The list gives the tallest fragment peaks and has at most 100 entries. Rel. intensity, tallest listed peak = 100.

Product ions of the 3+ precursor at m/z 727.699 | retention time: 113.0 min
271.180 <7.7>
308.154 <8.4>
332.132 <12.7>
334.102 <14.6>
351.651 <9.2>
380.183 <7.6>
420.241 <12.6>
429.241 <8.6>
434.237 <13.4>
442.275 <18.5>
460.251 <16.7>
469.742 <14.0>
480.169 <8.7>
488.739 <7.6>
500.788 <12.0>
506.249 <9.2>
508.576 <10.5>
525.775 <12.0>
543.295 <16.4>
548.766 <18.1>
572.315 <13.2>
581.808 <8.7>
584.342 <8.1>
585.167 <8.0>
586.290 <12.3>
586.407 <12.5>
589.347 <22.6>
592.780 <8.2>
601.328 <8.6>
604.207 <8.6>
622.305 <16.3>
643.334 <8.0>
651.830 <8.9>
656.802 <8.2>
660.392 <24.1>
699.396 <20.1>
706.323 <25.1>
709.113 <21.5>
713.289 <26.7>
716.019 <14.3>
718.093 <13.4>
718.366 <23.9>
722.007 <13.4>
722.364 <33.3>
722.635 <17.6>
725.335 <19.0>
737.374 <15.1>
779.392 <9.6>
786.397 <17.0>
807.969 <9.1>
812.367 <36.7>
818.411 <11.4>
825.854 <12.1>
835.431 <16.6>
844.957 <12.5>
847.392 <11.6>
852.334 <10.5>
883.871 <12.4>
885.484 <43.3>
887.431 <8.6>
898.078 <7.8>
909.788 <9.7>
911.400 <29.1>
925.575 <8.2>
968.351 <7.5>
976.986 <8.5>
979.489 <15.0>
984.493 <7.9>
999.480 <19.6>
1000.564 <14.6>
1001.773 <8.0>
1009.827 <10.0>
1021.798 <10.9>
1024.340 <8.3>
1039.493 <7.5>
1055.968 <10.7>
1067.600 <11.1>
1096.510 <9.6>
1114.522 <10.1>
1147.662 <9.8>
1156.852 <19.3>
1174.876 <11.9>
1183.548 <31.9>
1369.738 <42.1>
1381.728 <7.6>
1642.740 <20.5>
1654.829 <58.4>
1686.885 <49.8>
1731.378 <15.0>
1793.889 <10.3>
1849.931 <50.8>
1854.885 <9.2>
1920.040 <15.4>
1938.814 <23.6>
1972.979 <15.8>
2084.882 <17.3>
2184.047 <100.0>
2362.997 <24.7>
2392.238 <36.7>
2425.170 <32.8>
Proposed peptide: TDRNVISVLSGQVVEM(ox)FDR 90%
Modified residues: oxidation on M16 | Molecular formula: C92H153N27O32S | Theoretical neutral mass: 2180.0896 Da | Share of listed intensity explained: 17% | Backbone bonds with an ion: 8 of 18 | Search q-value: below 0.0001 | Neutral mass: 2180.075 Da
Ions assigned:
* 434.237 = b8-H2O++
* 543.295 = b10++
* 548.766 = y9++
* 586.290 = b5
* 713.289 = y5
* 786.397 = b7
* 812.367 = y6
* 885.484 = b8
* 1039.493 = y8
* 1067.600 = b10-H2O
* 1096.510 = y9
* 1183.548 = y10
* 1369.738 = b13

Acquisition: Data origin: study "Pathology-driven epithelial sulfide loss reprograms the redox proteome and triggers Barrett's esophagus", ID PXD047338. This one is from Homo sapiens. The sample: material: esophageal biopsy. The peptides come from proteins digested with trypsin. Which instrument? timsTOF Pro 2.